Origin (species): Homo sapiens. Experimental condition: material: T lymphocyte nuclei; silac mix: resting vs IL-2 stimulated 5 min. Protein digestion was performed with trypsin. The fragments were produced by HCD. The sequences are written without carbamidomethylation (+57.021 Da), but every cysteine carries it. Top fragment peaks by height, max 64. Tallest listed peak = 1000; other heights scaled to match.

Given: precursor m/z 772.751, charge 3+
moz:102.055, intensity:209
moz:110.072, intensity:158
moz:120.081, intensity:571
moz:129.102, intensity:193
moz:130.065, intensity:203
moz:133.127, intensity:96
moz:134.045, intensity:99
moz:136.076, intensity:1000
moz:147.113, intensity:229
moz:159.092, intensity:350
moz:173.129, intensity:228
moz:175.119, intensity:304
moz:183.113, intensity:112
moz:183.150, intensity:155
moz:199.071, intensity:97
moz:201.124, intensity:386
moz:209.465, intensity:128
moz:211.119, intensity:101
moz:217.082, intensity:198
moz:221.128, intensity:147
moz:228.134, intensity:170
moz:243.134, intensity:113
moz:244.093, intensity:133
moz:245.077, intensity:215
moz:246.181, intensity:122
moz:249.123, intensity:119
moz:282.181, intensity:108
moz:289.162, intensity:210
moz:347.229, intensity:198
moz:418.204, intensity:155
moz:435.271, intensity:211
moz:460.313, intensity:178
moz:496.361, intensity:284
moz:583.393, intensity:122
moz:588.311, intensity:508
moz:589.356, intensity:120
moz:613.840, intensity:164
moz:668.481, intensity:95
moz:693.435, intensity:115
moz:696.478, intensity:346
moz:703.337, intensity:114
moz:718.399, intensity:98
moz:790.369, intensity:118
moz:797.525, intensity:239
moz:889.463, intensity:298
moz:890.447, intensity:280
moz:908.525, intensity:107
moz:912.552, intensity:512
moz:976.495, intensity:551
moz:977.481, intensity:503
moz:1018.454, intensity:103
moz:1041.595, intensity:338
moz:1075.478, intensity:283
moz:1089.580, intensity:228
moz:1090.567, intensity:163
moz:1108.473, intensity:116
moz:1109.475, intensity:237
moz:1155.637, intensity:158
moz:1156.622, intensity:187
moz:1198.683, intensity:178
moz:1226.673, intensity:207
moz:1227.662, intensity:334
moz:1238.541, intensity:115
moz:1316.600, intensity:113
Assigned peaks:
| m/z | ion |
|---|---|
| 102.06 | imm E |
| 129.10 | y1-H2O+ |
| 147.11 | y1+ |
| 246.18 | y2+ |
| 347.23 | y3+ |
| 460.31 | y4+ |
| 496.36 | b4+ |
| 583.39 | b5+ |
| 589.36 | y5+ |
| 613.84 | b11++ |
| 668.48 | a6+ |
| 696.48 | b6+ |
| 718.40 | y6+ |
| 797.53 | b7+ |
| 889.46 | y8+ |
| 912.55 | b8+ |
| 976.50 | y9+ |
| 1041.60 | b9+ |
| 1089.58 | y10+ |
| 1155.64 | b10+ |
| 1198.68 | a11+ |
| 1226.67 | b11+ |
Leading candidate: IRLISLTDENALSGNEELTVK via the M+1 peak (confidence 0.50); alternatively IRLISLTDENALSGN(+0.98)EELTVK (confidence 0.35)
Protein match: Endoplasmin (HSP90B1, P14625)
Protein positions: 115-135
Precursor neutral mass: 2315.231 Da (M+1 peak)